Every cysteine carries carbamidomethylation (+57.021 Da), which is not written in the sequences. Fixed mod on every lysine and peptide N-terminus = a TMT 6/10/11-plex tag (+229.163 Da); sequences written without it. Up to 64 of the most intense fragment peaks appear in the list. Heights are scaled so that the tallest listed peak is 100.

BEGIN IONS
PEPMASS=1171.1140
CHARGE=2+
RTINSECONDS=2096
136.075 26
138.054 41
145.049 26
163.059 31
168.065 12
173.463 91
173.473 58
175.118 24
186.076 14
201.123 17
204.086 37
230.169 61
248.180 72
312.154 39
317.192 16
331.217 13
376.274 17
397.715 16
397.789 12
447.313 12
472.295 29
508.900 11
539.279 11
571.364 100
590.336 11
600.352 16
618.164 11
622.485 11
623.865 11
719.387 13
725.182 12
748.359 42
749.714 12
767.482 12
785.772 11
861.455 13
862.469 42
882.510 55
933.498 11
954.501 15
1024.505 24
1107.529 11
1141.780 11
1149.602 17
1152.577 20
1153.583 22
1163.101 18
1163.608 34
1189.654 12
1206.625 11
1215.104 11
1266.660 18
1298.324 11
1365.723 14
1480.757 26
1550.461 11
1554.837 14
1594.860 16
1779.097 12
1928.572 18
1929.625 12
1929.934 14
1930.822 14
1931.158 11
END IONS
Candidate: TSTNDLYQIVDVFGIEAAR
Probability correct: 90%
Elemental formula: C101[13C]4H166N25[15N]O34
Calculated monoisotopic mass: 2340.2164 Da
Matched intensity: 23%
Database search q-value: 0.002
From protein: DNA-directed RNA polymerase subunit (CTHT_0058480, G0SCU7)
Residues: 1354-1372
Taxon: Chaetomium thermophilum
Neutral mass: 2340.213 Da
Annotated peaks: 175.118 -> y1 | 317.192 -> y3 | 862.469 -> y8 | 1189.654 -> y11 | 1480.757 -> y13 | 331.217 -> b1 | 748.359 -> b5 | 861.455 -> b6 | 1024.505 -> b7 | 1152.577 -> b8 | 136.075 -> imm. Y | 230.169 -> tag ion | 1153.583 -> b8 iso1

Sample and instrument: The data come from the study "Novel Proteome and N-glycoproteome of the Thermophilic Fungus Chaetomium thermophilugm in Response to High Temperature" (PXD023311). The sample was sourced from Thermochaetoides thermophila. Conditions of this sample: strain: CGMCC 3.17990; material: mycelium; medium: CCM medium; time: 3 days growth; temperature: 30, 50 and 55 °C mixed in one TMT set; fraction: 6. The proteins were cleaved with trypsin. Precursors were fragmented using HCD; instrument: Q Exactive Plus.